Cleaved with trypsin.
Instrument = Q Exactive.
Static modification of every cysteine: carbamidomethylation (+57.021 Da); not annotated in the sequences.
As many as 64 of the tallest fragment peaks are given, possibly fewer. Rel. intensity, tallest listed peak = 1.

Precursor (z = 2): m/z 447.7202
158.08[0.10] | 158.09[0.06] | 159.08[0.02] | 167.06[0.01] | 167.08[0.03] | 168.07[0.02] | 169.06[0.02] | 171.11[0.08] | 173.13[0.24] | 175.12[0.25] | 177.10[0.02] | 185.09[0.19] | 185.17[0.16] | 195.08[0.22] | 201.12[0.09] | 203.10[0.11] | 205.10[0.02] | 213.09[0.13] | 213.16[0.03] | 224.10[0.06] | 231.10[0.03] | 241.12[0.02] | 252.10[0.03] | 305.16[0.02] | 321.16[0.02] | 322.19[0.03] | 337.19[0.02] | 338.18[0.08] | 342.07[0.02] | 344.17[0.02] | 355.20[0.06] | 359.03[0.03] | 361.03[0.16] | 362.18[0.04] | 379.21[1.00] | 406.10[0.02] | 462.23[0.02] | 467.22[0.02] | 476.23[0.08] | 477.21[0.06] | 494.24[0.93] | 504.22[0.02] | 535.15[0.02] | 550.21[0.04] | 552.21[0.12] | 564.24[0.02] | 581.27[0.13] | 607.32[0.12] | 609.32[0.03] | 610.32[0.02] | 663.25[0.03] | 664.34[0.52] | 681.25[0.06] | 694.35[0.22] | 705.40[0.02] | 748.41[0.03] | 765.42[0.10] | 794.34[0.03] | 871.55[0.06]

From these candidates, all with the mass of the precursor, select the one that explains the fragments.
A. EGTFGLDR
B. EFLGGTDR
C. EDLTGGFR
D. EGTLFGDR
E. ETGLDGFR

E fits best.

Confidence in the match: 0.99
Assigned peaks:
* 158.09 = y1-NH3
* 159.08 = int TG
* 171.11 = int GL
* 175.12 = y1
* 177.10 = int GF-CO
* 203.10 = a2
* 205.10 = int GF
* 213.09 = b2-H2O
* 231.10 = b2
* 305.16 = y2-NH3
* 322.19 = y2
* 362.18 = y3-NH3
* 379.21 = y3
* 476.23 = y4-H2O
* 477.21 = y4-NH3
* 494.24 = y4
* 607.32 = y5
* 664.34 = y6